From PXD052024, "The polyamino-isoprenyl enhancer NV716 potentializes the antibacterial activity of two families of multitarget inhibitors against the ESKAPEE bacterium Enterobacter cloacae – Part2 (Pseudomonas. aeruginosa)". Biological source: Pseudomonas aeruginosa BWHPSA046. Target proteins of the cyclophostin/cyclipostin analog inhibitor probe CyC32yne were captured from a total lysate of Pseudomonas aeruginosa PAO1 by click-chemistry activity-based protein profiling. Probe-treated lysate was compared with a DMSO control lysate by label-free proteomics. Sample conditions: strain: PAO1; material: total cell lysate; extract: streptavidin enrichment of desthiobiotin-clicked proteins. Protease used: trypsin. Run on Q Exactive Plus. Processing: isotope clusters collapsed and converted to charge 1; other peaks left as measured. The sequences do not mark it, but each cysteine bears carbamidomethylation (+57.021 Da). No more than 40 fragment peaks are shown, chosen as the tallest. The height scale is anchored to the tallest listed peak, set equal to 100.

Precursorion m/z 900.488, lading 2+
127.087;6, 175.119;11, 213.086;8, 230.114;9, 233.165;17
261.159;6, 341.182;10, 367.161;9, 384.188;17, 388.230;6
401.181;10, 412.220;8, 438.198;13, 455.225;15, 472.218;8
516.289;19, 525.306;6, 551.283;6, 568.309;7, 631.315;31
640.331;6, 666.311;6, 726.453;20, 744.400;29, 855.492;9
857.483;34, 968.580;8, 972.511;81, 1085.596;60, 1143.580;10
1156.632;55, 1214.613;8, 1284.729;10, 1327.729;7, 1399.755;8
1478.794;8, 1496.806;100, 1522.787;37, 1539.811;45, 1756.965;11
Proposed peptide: FLPDK(carb)AIDLIDQAAAR
Probability correct: 85%
Not ruled out: something else (prob. 15%)
Elemental formula: C80H130N22O25
Bond coverage: 11 of 15
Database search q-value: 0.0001
Precursor neutral mass: 1798.961 Da
Residues the ladder does not order: F1-L2, P3-D4
Fragment annotation: 175.119 = y1 | 213.086 = int. PD | 233.165 = a2 | 261.159 = b2 | 384.188 = int. PDK(carb) | 388.230 = y4 | 455.225 = b4-H2O | 516.289 = y5 | 568.309 = int. PDK(carb)AI | 631.315 = y6 | 744.400 = y7 | 857.483 = y8 | 972.511 = y9 | 1085.596 = y10 | 1156.632 = y11 | 1327.729 = y12 | 1522.787 = y14-NH3 | 1539.811 = y14